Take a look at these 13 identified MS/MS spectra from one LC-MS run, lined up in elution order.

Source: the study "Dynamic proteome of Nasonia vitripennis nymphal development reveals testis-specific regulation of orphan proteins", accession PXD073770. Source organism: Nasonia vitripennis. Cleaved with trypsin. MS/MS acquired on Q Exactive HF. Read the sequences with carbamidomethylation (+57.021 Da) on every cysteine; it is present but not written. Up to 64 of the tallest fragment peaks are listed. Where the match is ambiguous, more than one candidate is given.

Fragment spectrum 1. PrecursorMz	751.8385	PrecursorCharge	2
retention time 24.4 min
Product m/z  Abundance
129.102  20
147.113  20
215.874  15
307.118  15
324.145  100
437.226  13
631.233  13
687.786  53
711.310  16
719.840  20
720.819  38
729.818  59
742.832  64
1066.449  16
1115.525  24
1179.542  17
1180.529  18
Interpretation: WHLNENQM[Oxidation]ATDK
Probability: 90%
Fragment assignments: y(1)-H2O (129.10), y(1) (147.11), b(2) (324.15), b(3) (437.23), p-CH4SO++ (719.84), p-H2O++ (742.83), y(9) (1066.45), y(10)-CH4SO (1115.53), y(10) (1179.54)

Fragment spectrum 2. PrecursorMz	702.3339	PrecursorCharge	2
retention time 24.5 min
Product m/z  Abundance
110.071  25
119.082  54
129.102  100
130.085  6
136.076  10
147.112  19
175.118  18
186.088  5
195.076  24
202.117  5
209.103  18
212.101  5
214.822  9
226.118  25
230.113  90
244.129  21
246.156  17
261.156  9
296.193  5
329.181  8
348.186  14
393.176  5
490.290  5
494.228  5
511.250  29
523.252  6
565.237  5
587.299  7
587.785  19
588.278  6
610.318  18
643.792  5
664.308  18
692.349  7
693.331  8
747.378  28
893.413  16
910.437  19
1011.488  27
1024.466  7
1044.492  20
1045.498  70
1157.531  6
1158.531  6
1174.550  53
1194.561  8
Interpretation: TQYTYHVYSNK
Probability: 99%
Fragment assignments: imm. H (110.07), y(1)-H2O (129.10), y(1)-NH3 (130.09), imm. Y (136.08), y(1) (147.11), a(2) (202.12), b(2)-H2O (212.10), b(2) (230.11), y(2)-NH3 (244.13), y(2) (261.16), y(3) (348.19), b(3) (393.18), b(4) (494.23), y(4) (511.25), YTYH internal (565.24), y(5) (610.32), p-H2O++ (693.33), y(6) (747.38), b(7) (893.41), y(7) (910.44), y(8) (1011.49), y(9)-NH3 (1157.53), y(9)-NH3 13C (1158.53), y(9) (1174.55)

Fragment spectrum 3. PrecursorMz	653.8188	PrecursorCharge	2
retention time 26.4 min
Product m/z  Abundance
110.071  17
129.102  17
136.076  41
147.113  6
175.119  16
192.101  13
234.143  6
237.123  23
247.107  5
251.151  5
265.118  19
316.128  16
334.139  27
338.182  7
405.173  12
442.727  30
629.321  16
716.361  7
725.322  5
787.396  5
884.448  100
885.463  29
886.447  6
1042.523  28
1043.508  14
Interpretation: YTSAPASPEVER
Probability: 99%
Fragment assignments: imm. Y (136.08), y(1) (175.12), a(2) (237.12), b(2)-H2O (247.11), b(2) (265.12), b(3)-H2O (334.14), b(4)-H2O (405.17), y(8)++ (442.73), y(5) (629.32), y(6) (716.36), y(7) (787.40), y(8) (884.45), y(10) (1042.52)

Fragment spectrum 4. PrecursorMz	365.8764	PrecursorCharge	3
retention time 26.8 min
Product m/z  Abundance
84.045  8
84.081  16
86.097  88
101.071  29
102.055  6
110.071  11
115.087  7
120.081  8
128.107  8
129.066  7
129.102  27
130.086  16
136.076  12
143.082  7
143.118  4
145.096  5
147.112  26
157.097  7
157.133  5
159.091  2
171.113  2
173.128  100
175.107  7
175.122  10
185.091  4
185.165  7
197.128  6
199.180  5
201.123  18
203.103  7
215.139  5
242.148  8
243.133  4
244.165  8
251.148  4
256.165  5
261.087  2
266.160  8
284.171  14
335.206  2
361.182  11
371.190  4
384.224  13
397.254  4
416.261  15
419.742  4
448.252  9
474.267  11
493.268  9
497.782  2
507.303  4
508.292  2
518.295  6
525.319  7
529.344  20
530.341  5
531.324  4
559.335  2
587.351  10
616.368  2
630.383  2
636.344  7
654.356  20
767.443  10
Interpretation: TVGALEQIHK
Probability: 99%
Fragment assignments: imm. E-H2O (84.05), imm. K-NH3 (84.08), imm. L/I (86.10), imm. Q (101.07), imm. E (102.06), imm. H (110.07), GA internal (129.07), y(1)-H2O (129.10), y(1)-NH3 (130.09), y(1) (147.11), VG internal (157.10), a(2) (173.13), b(2) (201.12), LE-CO internal (215.14), QI internal (242.15), LE internal (243.13), IH internal (251.15), y(2)-H2O (266.16), y(2) (284.17), LEQ internal (371.19), y(6)++ (384.22), y(3) (397.25), y(7)++ (419.74), y(8)++ (448.25), y(9)++ (497.78), y(4)-H2O (507.30), y(4) (525.32), y(5)-H2O (636.34), y(5) (654.36), y(6) (767.44)

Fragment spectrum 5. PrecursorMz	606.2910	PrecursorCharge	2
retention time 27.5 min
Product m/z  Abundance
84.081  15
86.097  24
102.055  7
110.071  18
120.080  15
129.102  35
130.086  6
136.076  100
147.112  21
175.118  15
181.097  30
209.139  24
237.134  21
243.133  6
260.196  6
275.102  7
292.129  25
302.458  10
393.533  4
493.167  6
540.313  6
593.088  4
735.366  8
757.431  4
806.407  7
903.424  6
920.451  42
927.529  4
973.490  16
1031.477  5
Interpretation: YQNACDTVIK
Probability: 99%
Fragment assignments: imm. K-NH3 (84.08), imm. L/I (86.10), y(1)-H2O (129.10), y(1)-NH3 (130.09), imm. Y (136.08), y(1) (147.11), y(2) (260.20), b(2)-NH3 (275.10), b(2) (292.13), y(6) (735.37), y(7) (806.41), y(8)-NH3 (903.42), y(8) (920.45), y(9)-NH3 (1031.48)

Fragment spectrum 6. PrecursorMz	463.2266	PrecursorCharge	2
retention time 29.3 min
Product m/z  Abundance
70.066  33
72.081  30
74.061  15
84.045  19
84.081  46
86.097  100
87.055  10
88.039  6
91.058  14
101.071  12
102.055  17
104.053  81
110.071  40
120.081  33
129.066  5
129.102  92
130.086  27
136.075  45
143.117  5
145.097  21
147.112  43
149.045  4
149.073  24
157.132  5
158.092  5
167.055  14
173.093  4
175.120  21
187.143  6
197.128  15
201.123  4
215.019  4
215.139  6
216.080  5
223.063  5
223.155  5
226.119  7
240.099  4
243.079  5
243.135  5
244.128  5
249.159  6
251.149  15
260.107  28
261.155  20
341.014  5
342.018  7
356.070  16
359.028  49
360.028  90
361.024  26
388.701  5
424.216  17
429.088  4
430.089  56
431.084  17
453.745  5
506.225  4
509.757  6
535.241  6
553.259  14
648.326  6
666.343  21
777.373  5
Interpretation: MQLEYNK
Probability: 99%
Fragment assignments: imm. E-H2O (84.05), imm. K-NH3 (84.08), imm. L/I (86.10), imm. N (87.06), imm. Q (101.07), imm. E (102.06), imm. M (104.05), y(1)-H2O (129.10), y(1)-NH3 (130.09), imm. Y (136.08), y(1) (147.11), b(2)-NH3 (243.08), y(2)-NH3 (244.13), b(2) (260.11), y(2) (261.16), y(6)-H2O++ (388.70), y(3) (424.22), y(4) (553.26), y(5)-H2O (648.33), y(5) (666.34), y(6)-NH3 (777.37)

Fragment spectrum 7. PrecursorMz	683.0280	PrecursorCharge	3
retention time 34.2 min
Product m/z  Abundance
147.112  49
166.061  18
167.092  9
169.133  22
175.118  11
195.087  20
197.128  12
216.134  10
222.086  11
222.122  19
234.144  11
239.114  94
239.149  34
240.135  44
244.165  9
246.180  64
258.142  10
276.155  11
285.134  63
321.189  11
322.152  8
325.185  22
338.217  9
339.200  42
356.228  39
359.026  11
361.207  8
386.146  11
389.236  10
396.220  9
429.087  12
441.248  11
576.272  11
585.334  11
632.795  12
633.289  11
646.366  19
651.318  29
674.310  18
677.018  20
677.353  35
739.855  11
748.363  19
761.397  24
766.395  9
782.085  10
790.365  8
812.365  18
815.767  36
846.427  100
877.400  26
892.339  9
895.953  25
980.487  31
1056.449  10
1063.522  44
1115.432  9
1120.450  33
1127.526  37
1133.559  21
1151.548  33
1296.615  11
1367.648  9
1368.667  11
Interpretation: QKVPVQAYDEKDSVALEK
Probability: 99%
Fragment assignments: y(1) (147.11), b(2)-H2O (239.15), b(2)-NH3 (240.14), y(2)-H2O (258.14), y(2) (276.16), PVQ internal (325.19), b(3)-H2O (338.22), b(3)-NH3 (339.20), b(3) (356.23), y(3) (389.24), PVQA internal (396.22), y(6) (646.37), PVQAYD internal (674.31), p-H2O+++ (677.02), p-NH3+++ (677.35), y(13)-NH3++ (739.86), y(13)++ (748.36), y(7) (761.40), y(15)++ (846.43), y(16)++ (895.95), y(10) (1133.56), y(11) (1296.62), y(12) (1367.65)

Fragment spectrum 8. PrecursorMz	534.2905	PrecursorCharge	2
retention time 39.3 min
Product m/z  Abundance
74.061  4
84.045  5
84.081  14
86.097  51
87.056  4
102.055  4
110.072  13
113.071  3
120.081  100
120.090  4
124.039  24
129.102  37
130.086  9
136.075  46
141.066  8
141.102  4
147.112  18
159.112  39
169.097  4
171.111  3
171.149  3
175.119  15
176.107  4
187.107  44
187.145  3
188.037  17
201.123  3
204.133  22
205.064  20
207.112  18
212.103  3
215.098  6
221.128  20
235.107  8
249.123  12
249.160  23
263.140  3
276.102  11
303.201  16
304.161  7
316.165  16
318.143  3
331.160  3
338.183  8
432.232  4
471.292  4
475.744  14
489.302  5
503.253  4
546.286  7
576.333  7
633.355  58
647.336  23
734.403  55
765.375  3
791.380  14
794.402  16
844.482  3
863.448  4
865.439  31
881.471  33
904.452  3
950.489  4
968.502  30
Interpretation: VSFTGSSVVGK
Probability: 99%
Fragment assignments: imm. T (74.06), imm. K-NH3 (84.08), imm. F (120.08), y(1)-H2O (129.10), y(1)-NH3 (130.09), y(1) (147.11), a(2) (159.11), b(2)-H2O (169.10), b(2) (187.11), y(2) (204.13), SF-CO internal (207.11), FT-CO internal (221.13), SF internal (235.11), FT internal (249.12), y(3) (303.20), b(3)-H2O (316.17), GSSV internal (331.16), y(9)-H2O++ (432.23), y(5)-H2O (471.29), y(10)-H2O++ (475.74), y(5) (489.30), y(6) (576.33), y(7) (633.36), y(8) (734.40), b(8) (765.38), y(9) (881.47), y(10)-H2O (950.49), y(10) (968.50)
Probably co-isolated: GM[Oxidation]AFTIEER/2 at m/z 535.25, with y(1) (175.12), b(2) (205.06), b(3) (276.10), y(2) (304.16), y(4) (546.29), y(5) (647.34), y(6) (794.40), y(7) (865.44)

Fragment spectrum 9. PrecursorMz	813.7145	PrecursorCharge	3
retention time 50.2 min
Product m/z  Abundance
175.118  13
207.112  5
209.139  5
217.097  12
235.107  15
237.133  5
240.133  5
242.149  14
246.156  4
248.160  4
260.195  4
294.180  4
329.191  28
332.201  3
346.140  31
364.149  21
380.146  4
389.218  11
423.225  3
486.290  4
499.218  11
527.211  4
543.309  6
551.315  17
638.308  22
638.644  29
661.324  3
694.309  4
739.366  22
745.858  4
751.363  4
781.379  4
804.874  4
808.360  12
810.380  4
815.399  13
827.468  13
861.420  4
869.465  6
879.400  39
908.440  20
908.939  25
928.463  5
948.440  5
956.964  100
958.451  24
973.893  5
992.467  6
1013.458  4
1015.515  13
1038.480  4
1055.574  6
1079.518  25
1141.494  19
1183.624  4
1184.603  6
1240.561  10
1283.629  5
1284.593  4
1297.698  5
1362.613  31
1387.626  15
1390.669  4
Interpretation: FSEYPPVEKPCPEQSASFPSR
Probability: 90%
Fragment assignments: y(1) (175.12), a(2) (207.11), b(2)-H2O (217.10), b(2) (235.11), PPV internal (294.18), b(3)-H2O (346.14), b(3) (364.15), SEY internal (380.15), PPVE internal (423.23), a(4) (499.22), b(4) (527.21), PPVEK internal (551.32), y(13)++ (745.86), y(7) (751.36), y(14)++ (810.38), y(8)-H2O (861.42), b(15)-H2O++ (879.40), y(16)++ (908.44), y(16)++ 13C (908.94), y(17)-NH3++ (948.44), y(17)++ (956.96), y(18)++ (1038.48), y(12) (1362.61)

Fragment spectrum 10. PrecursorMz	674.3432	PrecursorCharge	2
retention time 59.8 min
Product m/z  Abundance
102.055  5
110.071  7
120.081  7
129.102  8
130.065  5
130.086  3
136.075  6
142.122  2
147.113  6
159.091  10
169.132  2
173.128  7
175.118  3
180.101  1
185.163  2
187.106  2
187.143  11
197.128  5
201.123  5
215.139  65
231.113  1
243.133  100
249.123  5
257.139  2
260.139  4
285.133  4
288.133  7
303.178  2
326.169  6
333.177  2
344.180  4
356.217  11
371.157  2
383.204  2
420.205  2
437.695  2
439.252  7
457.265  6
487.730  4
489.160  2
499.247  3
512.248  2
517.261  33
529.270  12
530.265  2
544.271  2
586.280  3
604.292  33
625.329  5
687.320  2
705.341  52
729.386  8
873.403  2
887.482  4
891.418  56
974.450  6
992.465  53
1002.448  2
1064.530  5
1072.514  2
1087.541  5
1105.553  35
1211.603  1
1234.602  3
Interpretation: LELTWTSPSGEK
Probability: 99%
Fragment assignments: imm. E (102.06), y(1)-H2O (129.10), y(1)-NH3 (130.09), y(1) (147.11), imm. W (159.09), a(2) (215.14), b(2) (243.13), TW-CO internal (260.14), TW internal (288.13), ELT-H2O internal (326.17), y(3) (333.18), ELT internal (344.18), b(3) (356.22), PSGE internal (371.16), y(4) (420.21), y(8)-NH3++ (437.70), b(4)-H2O (439.25), b(4) (457.27), y(9)-H2O++ (487.73), y(5)-H2O (499.25), y(5) (517.26), y(10)-H2O++ (544.27), y(6)-H2O (586.28), y(6) (604.29), b(5)-H2O (625.33), y(7) (705.34), y(8)-H2O (873.40), y(8) (891.42), y(9)-H2O (974.45), y(9) (992.47), y(10)-H2O (1087.54), y(10) (1105.55), y(11) (1234.60)

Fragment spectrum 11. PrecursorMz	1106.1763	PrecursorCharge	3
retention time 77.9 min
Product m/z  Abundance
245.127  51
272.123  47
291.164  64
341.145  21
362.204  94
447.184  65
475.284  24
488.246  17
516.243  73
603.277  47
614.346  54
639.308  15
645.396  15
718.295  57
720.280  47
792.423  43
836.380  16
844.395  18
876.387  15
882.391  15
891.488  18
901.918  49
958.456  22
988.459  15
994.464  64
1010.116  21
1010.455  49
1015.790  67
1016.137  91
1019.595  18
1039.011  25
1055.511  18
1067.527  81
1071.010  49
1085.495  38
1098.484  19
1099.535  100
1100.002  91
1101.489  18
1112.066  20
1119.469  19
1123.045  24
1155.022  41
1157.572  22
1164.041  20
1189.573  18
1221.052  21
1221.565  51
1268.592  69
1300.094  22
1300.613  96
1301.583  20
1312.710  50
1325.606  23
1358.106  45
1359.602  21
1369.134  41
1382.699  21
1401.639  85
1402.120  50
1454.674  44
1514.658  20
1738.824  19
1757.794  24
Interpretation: VGDPFSDGTDQGPQIDQDM[Oxidation]YDKVM[Oxidation]GLIASGK
Probability: 99%
Fragment assignments: b(3) (272.12), y(3) (291.16), y(4) (362.20), DPFS internal (447.18), y(5) (475.28), a(5) (488.25), b(5) (516.24), b(6) (603.28), y(7) (645.40), b(7) (718.30), y(8) (792.42), y(15)++ (844.40), b(9) (876.39), y(9) (891.49), y(16)++ (901.92), y(17)++ (958.46), y(28)+++ (1015.79), y(10) (1019.60), y(19)-CH4SO++ (1039.01), y(20)-CH4SO++ (1067.53), y(19)++ (1071.01), y(20)++ (1099.54), b(11) (1119.47), y(21)-NH3++ (1155.02), y(22)++ (1221.05), y(22)++ 13C (1221.57), y(24)++ (1300.09), b(15) (1514.66), y(16)-CH4SO (1738.82), b(17) (1757.79)

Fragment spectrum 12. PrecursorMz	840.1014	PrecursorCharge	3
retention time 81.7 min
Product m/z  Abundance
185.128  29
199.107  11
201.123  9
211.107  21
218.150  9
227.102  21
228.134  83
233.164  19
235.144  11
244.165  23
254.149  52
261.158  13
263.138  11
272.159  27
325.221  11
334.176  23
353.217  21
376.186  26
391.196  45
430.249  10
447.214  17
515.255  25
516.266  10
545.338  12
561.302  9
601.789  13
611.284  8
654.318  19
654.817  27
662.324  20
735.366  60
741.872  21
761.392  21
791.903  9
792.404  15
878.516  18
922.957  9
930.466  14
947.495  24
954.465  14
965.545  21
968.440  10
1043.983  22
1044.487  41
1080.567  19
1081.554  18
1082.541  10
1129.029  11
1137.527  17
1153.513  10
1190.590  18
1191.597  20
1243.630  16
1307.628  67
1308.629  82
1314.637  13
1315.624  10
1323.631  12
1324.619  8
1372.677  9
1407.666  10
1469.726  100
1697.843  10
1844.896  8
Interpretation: VQYVAIFDLPEYDSPHVVEGLK
Probability: 99%
Fragment assignments: b(2)-NH3 (211.11), b(2) (228.13), YVA internal (334.18), IFD internal (376.19), b(3) (391.20), b(5) (561.30), y(13)++ (735.37), y(14)++ (791.90), y(14)++ 13C (792.40), y(8) (878.52), y(16)++ (922.96), y(9) (965.55), y(10) (1080.57), y(11) (1243.63), y(12) (1372.68), y(13) (1469.73), y(15) (1697.84), y(16) (1844.90)

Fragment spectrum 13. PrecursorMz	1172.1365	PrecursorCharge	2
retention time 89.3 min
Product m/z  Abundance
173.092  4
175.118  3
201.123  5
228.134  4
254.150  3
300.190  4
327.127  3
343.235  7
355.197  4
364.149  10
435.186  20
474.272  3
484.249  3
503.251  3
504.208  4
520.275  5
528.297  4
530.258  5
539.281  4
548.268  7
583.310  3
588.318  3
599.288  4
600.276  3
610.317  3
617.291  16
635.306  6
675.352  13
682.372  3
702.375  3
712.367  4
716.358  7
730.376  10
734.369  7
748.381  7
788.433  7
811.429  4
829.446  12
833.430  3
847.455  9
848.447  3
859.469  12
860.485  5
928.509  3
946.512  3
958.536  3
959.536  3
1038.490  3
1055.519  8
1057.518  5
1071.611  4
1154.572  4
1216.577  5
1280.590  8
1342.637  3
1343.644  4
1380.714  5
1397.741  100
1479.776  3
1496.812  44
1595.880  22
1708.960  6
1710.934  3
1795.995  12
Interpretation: ATFDISLVVPNDLVALSNMPVK
Probability: 99%
Fragment assignments: b(2) (173.09), IS internal (201.12), SLV internal (300.19), PND internal (327.13), y(3) (343.24), TFD internal (364.15), b(4) (435.19), y(4) (474.27), a(5) (520.28), b(5)-H2O (530.26), PNDLV internal (539.28), b(5) (548.27), y(5) (588.32), PNDLVA internal (610.32), b(6)-H2O (617.29), b(6) (635.31), y(6) (675.35), b(7)-H2O (730.38), b(7) (748.38), y(7) (788.43), b(8)-H2O (829.45), b(8) (847.46), y(8) (859.47), b(9)-H2O (928.51), b(9) (946.51), y(9) (958.54), y(9) 13C (959.54), y(10) (1071.61), y(13)-NH3 (1380.71), y(13) (1397.74), y(14)-NH3 (1479.78), y(14) (1496.81), y(15) (1595.88), y(16) (1708.96), y(17) (1796.00)